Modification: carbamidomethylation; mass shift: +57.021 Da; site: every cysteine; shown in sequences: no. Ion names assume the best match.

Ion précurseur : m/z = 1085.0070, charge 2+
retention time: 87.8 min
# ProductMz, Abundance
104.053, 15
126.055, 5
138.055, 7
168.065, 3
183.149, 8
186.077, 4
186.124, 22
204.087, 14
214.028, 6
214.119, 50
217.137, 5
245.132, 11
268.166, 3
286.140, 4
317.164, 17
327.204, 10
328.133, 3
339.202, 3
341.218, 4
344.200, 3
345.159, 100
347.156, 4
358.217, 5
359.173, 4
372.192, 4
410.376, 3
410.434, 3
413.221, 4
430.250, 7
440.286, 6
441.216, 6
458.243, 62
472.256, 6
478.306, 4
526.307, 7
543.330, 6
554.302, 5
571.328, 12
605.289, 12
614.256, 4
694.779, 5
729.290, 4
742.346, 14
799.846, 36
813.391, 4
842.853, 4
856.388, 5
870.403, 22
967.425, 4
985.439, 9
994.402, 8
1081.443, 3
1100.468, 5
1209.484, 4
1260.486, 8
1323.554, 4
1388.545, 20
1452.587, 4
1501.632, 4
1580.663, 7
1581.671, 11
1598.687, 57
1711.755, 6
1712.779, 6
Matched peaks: y5 = 605.289; y6 = 742.346; y7 = 813.391; y8 = 870.403; y9 = 985.439; y10 = 1100.468; y11 = 1260.486; y13 = 1388.545; y13++ = 694.779; y14 = 1501.632; y15 = 1598.687; y15++ = 799.846; y16 = 1711.755; y16++ = 856.388; b2 = 214.119; b3 = 345.159; b4 = 458.243; b5 = 571.328; y3-H2O = 372.192; y9-H2O = 967.425; y15-H2O = 1580.663; y15-NH3 = 1581.671; b3-NH3 = 328.133; b4-NH3 = 441.216; b5-NH3 = 554.302; a2 = 186.124; a3 = 317.164; a4 = 430.250; a5 = 543.330; ML-CO internal = 217.137; ML internal = 245.132; PIG internal = 268.166; PIGA internal = 339.202; VML internal = 344.200; MLL internal = 358.217; PIGACD internal = 614.256; imm. M = 104.053
First choice: NVMLLPIGACDDGAHSQNEK 0.99
Mods: only the fixed ones
Molecular formula: C89H145N27O32S2
Theoretical neutral mass: 2167.9990 Da
Explained intensity: 80%
Cleavages seen: 13 of 19
Neutral mass: 2167.999 Da
Order not fixed by the main ion series: N1-V2, G8-A9, S16-K20

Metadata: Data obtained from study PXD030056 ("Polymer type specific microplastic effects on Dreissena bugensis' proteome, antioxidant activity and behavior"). The sample material stems from Dreissena rostriformis bugensis. Sample conditions: material: digestive gland. Proteolysis was carried out with trypsin. Measured on Q Exactive HF-X.